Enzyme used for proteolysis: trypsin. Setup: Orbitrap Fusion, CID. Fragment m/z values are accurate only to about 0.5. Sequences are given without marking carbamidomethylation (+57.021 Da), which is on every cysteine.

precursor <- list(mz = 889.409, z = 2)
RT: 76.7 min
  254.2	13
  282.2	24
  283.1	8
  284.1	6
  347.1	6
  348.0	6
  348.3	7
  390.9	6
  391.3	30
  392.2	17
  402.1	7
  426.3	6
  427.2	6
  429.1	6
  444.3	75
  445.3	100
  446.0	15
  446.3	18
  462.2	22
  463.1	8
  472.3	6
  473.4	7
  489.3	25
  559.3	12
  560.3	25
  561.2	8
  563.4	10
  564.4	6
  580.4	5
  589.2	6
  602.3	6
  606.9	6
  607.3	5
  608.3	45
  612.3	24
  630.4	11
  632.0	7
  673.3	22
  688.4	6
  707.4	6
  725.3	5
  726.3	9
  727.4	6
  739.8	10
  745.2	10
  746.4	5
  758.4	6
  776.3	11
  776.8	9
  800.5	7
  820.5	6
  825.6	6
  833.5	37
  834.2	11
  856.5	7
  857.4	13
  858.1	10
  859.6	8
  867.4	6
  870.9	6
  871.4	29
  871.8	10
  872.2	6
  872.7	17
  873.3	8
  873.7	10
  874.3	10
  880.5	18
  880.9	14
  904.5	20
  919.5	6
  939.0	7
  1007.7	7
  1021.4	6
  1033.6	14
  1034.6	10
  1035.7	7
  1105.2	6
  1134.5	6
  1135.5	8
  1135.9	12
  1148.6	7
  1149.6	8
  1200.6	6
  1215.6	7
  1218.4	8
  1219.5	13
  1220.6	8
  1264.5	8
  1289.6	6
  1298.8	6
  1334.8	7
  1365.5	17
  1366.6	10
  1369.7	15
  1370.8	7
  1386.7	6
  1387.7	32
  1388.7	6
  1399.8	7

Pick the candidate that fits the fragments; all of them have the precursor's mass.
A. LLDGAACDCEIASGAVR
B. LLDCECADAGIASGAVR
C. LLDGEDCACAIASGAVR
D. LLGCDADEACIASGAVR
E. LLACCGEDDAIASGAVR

Pick D, LLGCDADEACIASGAVR. How many b and y ions does each candidate match? 8 for A, 8 for B, 12 for C, 20 for D and 12 for E.

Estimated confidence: 99%
Peaks accounted for:
y4: 402.1
b4-H2O: 426.3
b4: 444.3
y5-NH3: 472.3
y5: 489.3
b5: 559.3
y6: 560.3
y6 isotope: 561.2
a6: 602.3
b6-H2O: 612.3
b6: 630.4
y7: 673.3
y15++: 776.3
y8: 833.5
b8: 874.3
precursor-H2O++: 880.5
y9: 904.5
y10: 1033.6
y10 isotope: 1034.6
y11: 1148.6
b11-H2O: 1200.6
b11: 1218.4
y12: 1219.5
y12 isotope: 1220.6
b12: 1289.6